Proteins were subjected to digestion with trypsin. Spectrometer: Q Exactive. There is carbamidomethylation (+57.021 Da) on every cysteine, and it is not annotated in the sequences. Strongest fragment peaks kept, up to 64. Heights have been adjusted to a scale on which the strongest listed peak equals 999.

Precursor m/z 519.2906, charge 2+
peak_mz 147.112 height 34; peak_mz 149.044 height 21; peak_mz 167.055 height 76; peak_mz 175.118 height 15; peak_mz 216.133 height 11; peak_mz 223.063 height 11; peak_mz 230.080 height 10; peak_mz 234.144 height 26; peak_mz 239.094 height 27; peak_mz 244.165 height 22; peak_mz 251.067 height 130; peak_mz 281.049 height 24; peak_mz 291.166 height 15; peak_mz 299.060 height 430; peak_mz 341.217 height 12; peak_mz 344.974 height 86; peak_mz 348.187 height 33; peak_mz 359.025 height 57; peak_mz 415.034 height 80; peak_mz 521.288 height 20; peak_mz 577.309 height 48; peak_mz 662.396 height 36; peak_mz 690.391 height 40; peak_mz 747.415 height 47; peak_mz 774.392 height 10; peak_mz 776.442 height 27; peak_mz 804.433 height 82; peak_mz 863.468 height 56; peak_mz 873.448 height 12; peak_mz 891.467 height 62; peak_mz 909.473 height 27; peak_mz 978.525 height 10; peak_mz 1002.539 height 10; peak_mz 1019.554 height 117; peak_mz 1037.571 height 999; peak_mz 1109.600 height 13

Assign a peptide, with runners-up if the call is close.
RSLYGLGGSK
Probability correct: 99%
Alternatives: none

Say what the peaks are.
1037.571 [precursor+]; 804.433 [b8+]; 891.467 [b9+]; 863.468 [y9-H2O+]; 577.309 [b5+]; 747.415 [b7+]; 690.391 [b6+]; 662.396 [a6+]; 147.112 [y1+]; 348.187 [y4+]; 776.442 [a8+]; 234.144 [y2+]; 291.166 [y3+]; 873.448 [b9-H2O+]; 216.133 [y2-H2O+]

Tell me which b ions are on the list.
b5, b6, b7, b8 and b9.

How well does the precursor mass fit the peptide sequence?
The calculated m/z comes out at 519.2905, for an error of +0.1 ppm.

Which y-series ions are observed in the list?
y1, y2, y3 and y4.